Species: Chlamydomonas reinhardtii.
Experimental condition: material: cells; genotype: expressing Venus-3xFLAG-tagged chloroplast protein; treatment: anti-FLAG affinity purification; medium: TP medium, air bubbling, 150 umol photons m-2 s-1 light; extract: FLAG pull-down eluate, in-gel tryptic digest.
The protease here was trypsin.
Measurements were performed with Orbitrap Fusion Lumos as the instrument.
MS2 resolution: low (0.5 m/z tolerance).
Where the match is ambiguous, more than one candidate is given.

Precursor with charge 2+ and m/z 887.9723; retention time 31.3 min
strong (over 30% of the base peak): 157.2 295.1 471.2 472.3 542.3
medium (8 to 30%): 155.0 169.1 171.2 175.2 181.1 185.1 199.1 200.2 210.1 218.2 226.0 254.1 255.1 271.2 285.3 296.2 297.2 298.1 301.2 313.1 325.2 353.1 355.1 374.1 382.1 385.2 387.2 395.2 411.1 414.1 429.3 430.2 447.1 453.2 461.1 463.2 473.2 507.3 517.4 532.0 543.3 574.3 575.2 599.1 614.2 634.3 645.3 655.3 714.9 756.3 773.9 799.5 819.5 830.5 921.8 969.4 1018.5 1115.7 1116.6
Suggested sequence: AIYPTNPAEYLAPGVAK
Confidence: high, 99%
Chemical formula: C83H127N19O24 | Share of listed intensity explained: 30% | Backbone bonds with an ion: 8 of 16 | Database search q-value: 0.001 | Taxon: Chlamydomonas reinhardtii | Neutral mass: 1773.930 Da | Stretches of unproven order: A1-I2, Y3-N6, A8-Y10, G14-V15, A16-K17
Fragment matches: y2 = 218.2, y4 = 374.1, y5 = 471.2, y6 = 542.3, y7 = 655.3, y10 = 1018.5, y11 = 1115.7, b2 = 185.1, y5-H2O = 453.2, a2 = 157.2, y5 isotope = 472.3, y6 isotope = 543.3